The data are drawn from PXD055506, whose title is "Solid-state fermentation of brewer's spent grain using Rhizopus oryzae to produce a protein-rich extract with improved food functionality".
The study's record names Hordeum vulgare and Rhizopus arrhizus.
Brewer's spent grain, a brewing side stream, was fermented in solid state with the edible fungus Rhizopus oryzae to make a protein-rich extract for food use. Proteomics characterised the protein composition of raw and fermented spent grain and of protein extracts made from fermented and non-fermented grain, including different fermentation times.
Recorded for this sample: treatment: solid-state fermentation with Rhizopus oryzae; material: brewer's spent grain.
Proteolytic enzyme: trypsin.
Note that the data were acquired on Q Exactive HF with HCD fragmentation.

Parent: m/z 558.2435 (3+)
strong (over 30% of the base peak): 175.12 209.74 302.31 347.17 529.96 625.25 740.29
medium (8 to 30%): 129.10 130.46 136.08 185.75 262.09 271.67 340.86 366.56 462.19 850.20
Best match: KAETNEM[+15.9949]IDYDGDR [probable, 90%]
Modified residues: oxidation on M7 | Molecular formula: C67H105N19O29S | Monoisotopic mass: 1671.7046 Da | Share of listed intensity explained: 38% | Cleavages seen: 5 of 13
Fragment assignments: imm(Y) (136.08), y1 (175.12), y3 (347.17), y4 (462.19), y5 (625.25), y6 (740.29)